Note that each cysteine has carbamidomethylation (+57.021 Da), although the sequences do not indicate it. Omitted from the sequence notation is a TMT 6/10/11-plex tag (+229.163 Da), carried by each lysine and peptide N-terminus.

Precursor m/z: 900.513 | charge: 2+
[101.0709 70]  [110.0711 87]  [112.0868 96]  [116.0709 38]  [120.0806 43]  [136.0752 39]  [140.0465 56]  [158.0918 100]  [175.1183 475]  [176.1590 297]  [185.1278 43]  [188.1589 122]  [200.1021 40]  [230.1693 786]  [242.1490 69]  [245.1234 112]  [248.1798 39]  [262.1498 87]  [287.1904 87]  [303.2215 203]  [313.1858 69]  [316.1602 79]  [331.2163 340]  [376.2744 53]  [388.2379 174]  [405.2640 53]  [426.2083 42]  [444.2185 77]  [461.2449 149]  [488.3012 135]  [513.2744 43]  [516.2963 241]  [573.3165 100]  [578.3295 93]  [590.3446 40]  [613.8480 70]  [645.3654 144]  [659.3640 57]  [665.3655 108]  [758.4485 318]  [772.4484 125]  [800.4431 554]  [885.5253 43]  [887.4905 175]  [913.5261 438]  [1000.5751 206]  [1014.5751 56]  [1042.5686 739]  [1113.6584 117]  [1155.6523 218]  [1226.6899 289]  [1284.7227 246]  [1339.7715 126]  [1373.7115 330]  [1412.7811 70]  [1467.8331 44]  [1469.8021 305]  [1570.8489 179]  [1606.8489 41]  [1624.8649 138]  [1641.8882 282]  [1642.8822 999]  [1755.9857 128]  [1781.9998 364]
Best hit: TGQGNLLELAIQASR [secure]
Modified residues: only the fixed ones | Theoretical neutral mass: 1799.0104 Da | Share of listed intensity explained: 66% | Backbone bonds with an ion: 14 of 14 | Neutral mass: 1799.011 Da | Residues whose order the peaks leave open: none
Ions assigned: 175.12 is y1 | 262.15 is y2 | 461.24 is y4 | 645.37 is y6 | 758.45 is y7 | 887.49 is y8 | 1000.58 is y9 | 1113.66 is y10 | 1284.72 is y12 | 1412.78 is y13 | 1469.80 is y14 | 331.22 is b1 | 388.24 is b2 | 516.30 is b3 | 573.32 is b4 | 800.44 is b6 | 913.53 is b7 | 1042.57 is b8 | 1155.65 is b9 | 1226.69 is b10 | 1339.77 is b11 | 1467.83 is b12 | 158.09 is y1-NH3 | 245.12 is y2-NH3 | 316.16 is y3-NH3 | 444.22 is y4-NH3 | 303.22 is a1 | 488.30 is a3 | 772.45 is a6 | 1014.58 is a8 | 185.13 is internal-LA | 200.10 is internal-QA | 242.15 is internal-IQ | 313.19 is internal-AIQ | 101.07 is Q immonium | 112.09 is R-NH3 immonium | 230.17 is tag ion

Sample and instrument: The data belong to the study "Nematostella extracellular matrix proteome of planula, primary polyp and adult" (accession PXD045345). Material from Nematostella vectensis was analysed. Sample conditions: material: decellularized mesoglea (extracellular matrix). For digestion, trypsin was used. Acquired on Q Exactive.